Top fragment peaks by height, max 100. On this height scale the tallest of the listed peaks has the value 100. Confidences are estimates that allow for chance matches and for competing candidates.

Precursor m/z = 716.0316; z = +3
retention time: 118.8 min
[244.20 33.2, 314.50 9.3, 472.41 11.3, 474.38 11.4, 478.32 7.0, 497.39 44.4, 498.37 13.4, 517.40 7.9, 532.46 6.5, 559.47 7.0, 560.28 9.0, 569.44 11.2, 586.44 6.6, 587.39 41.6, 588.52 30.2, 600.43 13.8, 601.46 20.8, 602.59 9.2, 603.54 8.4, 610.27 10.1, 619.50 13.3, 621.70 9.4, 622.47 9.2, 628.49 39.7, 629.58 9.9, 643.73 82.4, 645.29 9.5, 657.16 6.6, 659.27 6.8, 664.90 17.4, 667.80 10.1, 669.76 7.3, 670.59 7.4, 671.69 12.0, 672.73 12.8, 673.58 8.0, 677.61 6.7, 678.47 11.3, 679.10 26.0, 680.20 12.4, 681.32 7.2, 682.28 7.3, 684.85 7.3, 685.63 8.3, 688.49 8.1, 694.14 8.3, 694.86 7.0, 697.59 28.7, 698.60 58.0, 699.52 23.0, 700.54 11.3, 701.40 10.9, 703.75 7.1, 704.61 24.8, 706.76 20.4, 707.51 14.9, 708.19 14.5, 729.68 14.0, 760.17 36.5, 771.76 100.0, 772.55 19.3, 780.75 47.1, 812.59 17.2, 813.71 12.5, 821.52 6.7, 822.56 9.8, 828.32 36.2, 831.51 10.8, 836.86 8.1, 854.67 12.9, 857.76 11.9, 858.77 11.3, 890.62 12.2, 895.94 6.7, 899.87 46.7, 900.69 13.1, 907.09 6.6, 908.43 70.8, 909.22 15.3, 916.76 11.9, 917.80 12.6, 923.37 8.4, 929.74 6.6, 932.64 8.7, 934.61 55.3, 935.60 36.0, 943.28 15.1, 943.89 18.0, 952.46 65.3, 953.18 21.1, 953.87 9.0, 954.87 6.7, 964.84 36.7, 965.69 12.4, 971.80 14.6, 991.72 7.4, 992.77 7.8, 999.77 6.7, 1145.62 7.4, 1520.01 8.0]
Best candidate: SLLC[Carbamidomethyl]LPSSISC[Carbamidomethyl]AQTPC[Propionamide]IPK - 0.70
Fragment assignments: b17 2+ 952.46, y14 2+ 780.75, b5 587.39, y5 628.49, b14 2+ 760.17, y2 244.20, b17-H2O 2+ 943.28, b9 971.80, y6 729.68, y7 857.76, b4 474.38, b5-H2O 569.44, b11 2+ or y5-H2O 610.27, y5 isotope 629.58, y11 2+ or b12 2+ 645.29, y12 2+ 688.49, y15 2+ 836.86, b18-H2O 2+ 991.72, a5 559.47

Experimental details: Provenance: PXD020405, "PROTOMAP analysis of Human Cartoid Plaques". The specimen is from Homo sapiens. Conditions of this sample: material: carotid atherosclerotic plaque tissue; clinical group: carotid atherosclerosis; method: SDS-PAGE in-gel tryptic digest, label-free LC-MS/MS; fraction: gel band 7. Protein digestion was performed with trypsin. The experiment used CID for fragmentation. Fragment m/z values are accurate only to about 0.5.